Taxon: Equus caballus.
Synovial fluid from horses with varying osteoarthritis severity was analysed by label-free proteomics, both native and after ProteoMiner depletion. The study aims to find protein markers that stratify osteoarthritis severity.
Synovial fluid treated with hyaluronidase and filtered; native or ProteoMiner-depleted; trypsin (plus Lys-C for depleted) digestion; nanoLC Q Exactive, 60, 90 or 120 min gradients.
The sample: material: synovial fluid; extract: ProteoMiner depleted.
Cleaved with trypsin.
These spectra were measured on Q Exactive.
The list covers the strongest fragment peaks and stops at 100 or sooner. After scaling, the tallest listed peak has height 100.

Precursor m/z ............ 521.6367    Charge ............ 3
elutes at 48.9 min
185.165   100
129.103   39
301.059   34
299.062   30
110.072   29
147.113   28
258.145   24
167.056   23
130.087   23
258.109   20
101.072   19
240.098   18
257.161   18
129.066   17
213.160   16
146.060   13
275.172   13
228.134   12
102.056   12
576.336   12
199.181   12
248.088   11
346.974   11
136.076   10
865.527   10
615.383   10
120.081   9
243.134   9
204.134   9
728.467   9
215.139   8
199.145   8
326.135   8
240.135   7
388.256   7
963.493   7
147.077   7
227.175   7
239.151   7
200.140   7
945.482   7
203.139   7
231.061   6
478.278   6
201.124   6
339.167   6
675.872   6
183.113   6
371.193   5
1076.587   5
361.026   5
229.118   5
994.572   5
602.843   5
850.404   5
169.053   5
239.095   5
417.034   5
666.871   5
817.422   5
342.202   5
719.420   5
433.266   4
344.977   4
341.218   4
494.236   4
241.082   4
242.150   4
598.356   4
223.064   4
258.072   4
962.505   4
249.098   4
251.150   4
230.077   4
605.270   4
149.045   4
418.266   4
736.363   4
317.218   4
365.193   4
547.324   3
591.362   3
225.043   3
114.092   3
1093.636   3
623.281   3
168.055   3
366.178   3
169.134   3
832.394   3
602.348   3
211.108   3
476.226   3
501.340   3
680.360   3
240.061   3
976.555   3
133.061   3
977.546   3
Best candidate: VIEQVQ[Deamidated]HINLLQK
P(correct): 0.99
Monoisotopic mass: 1561.8828 Da
Precursor mass error: +3.5 ppm
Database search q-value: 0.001
From protein: Fibrinogen alpha chain (FGA, A0A3Q2HTG2)
Neutral mass: 1561.888 Da
Fragment assignments: {"147.11": "y1", "275.17": "y2", "388.26": "y3", "501.34": "y4", "615.38": "y5", "728.47": "y6", "865.53": "y7", "433.27": "y7^2+", "994.57": "y8", "1093.64": "y9", "547.32": "y9^2+", "675.87": "y11^2+", "213.16": "b2", "342.20": "b3", "129.10": "y1-18", "130.09": "y1-17", "257.16": "y2-18", "258.15": "y2-17", "598.36": "y5-17", "977.55": "y8-17", "602.84": "y10-17^2+", "666.87": "y11-18^2+", "680.36": "b6-18", "817.42": "b7-18", "185.17": "a2", "341.22": "internal INL", "365.19": "internal HIN", "366.18": "internal VQ[Deamidated]H", "371.19": "internal IEQ", "478.28": "internal HINL", "494.24": "internal QVQ[Deamidated]H", "101.07": "imm Q", "102.06": "imm E", "110.07": "imm H"}